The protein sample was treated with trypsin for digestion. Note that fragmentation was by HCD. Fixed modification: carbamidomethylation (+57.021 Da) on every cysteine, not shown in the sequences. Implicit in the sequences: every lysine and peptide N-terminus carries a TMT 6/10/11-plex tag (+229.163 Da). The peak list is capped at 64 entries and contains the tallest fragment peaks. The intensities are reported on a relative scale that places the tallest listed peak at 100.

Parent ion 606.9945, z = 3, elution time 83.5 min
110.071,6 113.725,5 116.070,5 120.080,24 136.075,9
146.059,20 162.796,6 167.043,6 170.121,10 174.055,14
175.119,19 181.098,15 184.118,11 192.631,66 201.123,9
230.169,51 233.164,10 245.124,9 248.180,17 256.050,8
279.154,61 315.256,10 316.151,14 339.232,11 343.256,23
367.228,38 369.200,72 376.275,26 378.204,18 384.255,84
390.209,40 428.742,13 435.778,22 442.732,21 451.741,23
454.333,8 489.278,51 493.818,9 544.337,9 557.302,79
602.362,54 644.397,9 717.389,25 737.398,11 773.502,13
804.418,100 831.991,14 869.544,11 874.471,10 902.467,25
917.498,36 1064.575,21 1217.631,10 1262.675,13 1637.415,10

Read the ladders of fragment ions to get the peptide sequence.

Charge 3+ and m/z 606.9945 put the neutral mass of the precursor at 1817.962 Da.

y ladder, read from the C-terminal end, beginning with water plus a proton (19.018):
y1 175.119: +156.101 = R
y ion 390.209: +215.090 = a gap that fits N + T, or Q + S (order open)
y ion 489.278: +99.069 = V
y ion 602.362: +113.084 = L/I
y ion 717.389: +115.027 = D
y ion 804.418: +87.029 = S
y ion 917.498: +113.080 = L/I
y ion 1064.575: +147.077 = F
y ion 1262.675: +198.100 = a gap that fits P + T (order open)
Mass difference, last y ion to MH+: 556.29 = a stretch of undetermined residues

The b series goes from the N-terminus, and its starting value is a proton (1.007):
b1 367.228: +366.221 = H with the terminal +229.16
b2 557.302: +190.074 = W(+3.99)
b ion 902.467: +345.165 = a stretch of undetermined residues

Partial sequence: HW(kyn)[gap 198.100]FLSDLV[gap 215.090]R. L is written for L/I.

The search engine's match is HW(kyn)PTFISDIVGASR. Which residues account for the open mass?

Gap 198.100 -> PT (198.100)
Gap 215.090 -> GAS (215.091)
Its calculated mass is 1817.963 Da, and the precursor gives 1817.962.

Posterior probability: 90%
Explained peaks: immonium H = 110.071, immonium F = 120.080, y(1) = 175.119, b(1)(2+) = 184.118, IS internal = 201.123, whole tag = 230.169, y(2)-17 = 245.124, b(2)(2+) = 279.154, ISD internal = 316.151, a(1) = 339.232, b(1) = 367.228, b(4)-18(2+) = 369.200, b(4)(2+) = 378.204, y(4) = 390.209, b(5)-18(2+) = 442.732, b(5)(2+) = 451.741, y(5) = 489.278, b(2) = 557.302, y(6) = 602.362, y(7) = 717.389, b(4)-18 = 737.398, y(8) = 804.418, a(5) = 874.471, b(5) = 902.467, y(9) = 917.498, y(10) = 1064.575, y(12) = 1262.675